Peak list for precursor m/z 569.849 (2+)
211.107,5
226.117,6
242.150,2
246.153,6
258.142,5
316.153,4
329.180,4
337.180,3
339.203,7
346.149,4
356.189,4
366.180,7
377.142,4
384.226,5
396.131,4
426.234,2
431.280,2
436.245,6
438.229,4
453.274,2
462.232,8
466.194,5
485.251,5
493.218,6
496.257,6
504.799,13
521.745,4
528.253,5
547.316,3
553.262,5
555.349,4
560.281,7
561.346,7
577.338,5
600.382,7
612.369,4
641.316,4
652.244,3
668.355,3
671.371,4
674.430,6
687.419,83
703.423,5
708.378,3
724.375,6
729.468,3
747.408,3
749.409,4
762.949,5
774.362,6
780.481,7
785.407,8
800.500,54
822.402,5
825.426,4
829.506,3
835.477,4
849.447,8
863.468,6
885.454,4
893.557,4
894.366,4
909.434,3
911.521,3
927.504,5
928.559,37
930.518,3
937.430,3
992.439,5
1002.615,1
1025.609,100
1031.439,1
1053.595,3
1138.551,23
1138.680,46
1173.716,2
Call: LPQISAVLAAR
How sure: 99%
Molecular formula: C51H91N15O14
Monoisotopic mass: 1137.6870 Da
Bonds covered: 6 of 10
Source protein: Solute carrier family 66 member 3 (SLC66A3, Q8N755)
Location: 22-32
Organism: Homo sapiens
Marked peaks:
ion	m/z
PQ internal	226.12
QI internal	242.15
y2	246.15
QIS internal	329.18
b3	339.20
PQIS internal	426.23
y10-NH3++	504.80
y6	600.38
y7	687.42
y8	800.50
b9	893.56
y9-NH3	911.52
y9	928.56
y10	1025.61

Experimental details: Organism(s): Homo sapiens. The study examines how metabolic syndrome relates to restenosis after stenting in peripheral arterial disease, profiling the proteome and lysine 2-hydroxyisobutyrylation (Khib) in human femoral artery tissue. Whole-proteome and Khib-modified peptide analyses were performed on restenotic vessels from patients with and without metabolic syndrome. Tissue ground in liquid nitrogen, lysed in Triton X-100 buffer with protease inhibitors, acetone precipitated, trypsin digested, reduced and alkylated, desalted on Strata X SPE; Khib peptide enrichment for the modification analysis; timsTOF Pro LC-MS/MS. The sample was digested using trypsin. The data come from timsTOF Pro. Processing: isotope clusters collapsed and converted to charge 1; other peaks left as measured.